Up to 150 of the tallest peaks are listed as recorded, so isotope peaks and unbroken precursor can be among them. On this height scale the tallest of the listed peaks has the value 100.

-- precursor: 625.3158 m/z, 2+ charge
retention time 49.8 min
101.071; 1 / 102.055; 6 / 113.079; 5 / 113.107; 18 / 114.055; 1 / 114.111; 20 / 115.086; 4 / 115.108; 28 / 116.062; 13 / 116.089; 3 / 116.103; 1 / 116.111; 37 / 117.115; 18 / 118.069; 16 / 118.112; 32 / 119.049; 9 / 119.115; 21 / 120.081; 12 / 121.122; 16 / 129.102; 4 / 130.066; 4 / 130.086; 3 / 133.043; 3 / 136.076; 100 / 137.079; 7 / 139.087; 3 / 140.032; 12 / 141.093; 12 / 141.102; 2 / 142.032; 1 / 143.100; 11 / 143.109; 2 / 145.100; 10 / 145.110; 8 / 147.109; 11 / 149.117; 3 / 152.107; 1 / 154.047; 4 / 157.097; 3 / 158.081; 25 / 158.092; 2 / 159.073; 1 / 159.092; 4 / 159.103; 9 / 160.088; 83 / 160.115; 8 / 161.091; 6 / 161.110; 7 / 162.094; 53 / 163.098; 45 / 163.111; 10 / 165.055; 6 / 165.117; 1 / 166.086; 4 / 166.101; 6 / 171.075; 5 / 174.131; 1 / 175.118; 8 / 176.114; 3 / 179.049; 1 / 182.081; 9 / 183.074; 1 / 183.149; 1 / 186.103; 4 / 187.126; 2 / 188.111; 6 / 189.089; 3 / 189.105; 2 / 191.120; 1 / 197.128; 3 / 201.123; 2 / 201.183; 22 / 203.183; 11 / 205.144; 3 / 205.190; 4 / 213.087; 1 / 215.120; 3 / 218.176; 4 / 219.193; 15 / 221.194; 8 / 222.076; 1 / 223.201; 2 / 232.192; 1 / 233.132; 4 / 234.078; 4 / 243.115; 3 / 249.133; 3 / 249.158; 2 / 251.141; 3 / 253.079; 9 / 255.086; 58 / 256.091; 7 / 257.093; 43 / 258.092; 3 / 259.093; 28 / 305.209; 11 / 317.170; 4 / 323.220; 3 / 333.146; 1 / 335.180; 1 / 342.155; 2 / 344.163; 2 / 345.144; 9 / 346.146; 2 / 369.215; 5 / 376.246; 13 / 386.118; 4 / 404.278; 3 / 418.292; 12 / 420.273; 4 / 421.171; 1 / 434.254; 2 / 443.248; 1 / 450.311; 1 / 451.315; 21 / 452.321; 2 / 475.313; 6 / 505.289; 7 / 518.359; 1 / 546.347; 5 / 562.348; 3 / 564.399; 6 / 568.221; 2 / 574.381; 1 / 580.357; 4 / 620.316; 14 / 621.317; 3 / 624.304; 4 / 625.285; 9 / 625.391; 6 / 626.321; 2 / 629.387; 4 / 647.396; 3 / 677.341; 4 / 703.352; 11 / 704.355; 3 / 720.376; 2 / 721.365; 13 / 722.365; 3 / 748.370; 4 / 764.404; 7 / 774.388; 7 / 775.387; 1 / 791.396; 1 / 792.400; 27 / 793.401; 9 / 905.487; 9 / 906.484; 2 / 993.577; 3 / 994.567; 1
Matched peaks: 182.081: y1 +Y; 345.144: y2 +Y; 376.246: b1 +[iTRAQ8plex]-A; 505.289: b2 +E; 620.316: b3 +D; 721.365: b4 +T; 792.400: b5 +A; 905.487: b6 +I; 703.352: b4-H2O; 774.388: b5-H2O; 764.404: a5; 102.055: Imm-E; 136.076: Imm-Y; 305.209: tag ion; 113.107: reporter ion; 114.111: reporter ion; 115.108: reporter ion; 116.103: reporter ion; 116.111: reporter ion; 117.115: reporter ion; 118.112: reporter ion; 119.115: reporter ion; 121.122: reporter ion; 137.079: Imm-Y M+1; 346.146: y2 M+1; 621.317: b3 M+1; 704.355: b4-H2O M+1; 722.365: b4 M+1; 775.387: b5-H2O M+1; 793.401: b5 M+1; 906.484: b6 M+1
Peptide candidates:
* [iTRAQ8plex]-AEDTAIYY (prob. 50%)
* [iTRAQ8plex]-AEDTALYY (prob. 50%)
Mass alone cannot separate the I and L versions.
Precursor neutral mass: 1248.617 Da

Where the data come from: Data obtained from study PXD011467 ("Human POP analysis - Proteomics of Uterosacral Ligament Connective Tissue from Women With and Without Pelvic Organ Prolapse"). Sample species: Homo sapiens. Conditions of this sample: material: uterosacral ligament connective tissue. The digesting enzyme was trypsin. The mass spectrometer used for acquisition was Q Exactive.